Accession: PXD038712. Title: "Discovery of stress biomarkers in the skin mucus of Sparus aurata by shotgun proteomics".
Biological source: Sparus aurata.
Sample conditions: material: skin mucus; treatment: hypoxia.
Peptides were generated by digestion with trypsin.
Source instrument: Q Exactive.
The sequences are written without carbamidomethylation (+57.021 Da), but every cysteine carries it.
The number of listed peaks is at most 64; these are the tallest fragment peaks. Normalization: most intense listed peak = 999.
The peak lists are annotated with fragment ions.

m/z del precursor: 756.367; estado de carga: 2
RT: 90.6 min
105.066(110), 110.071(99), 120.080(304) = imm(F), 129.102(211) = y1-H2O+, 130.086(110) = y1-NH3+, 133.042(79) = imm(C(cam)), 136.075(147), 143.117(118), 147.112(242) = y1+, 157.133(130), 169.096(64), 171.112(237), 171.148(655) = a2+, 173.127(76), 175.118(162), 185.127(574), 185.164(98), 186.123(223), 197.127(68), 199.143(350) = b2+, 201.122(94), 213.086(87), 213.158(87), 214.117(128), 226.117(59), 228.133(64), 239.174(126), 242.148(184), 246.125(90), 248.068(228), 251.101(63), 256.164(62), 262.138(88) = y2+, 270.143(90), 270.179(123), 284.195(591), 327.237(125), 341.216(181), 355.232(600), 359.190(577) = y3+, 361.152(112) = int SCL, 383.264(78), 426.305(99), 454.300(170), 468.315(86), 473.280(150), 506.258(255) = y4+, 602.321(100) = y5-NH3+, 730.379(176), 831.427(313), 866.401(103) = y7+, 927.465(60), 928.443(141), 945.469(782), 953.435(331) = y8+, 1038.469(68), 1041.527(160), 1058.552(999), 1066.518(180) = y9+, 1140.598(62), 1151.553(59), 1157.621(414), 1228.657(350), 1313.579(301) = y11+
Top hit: VVSCLSSCIFPDK (confidence 99%)
Monoisotopic mass: 1510.7160 Da
Matched intensity: 30%
Backbone bonds with an ion: 8 of 12
Protein match: GDP-L-fucose synthase (GFUS, A0A671UV42)
Order not fixed by the main ion series: S3-C4, S7-I9
Apparently also in the isolation window: LAVAVLNTQEIGGAR (2+, m/z 756.43): y1+ 175.118, b2+ 185.127, b3+ 284.195, b4+ 355.232, b5+ 454.300, y5+ 473.280, y7+ 730.379, y8+ 831.427, y9+ 945.469, y10+ 1058.552, y11+ 1157.621, y12+ 1228.657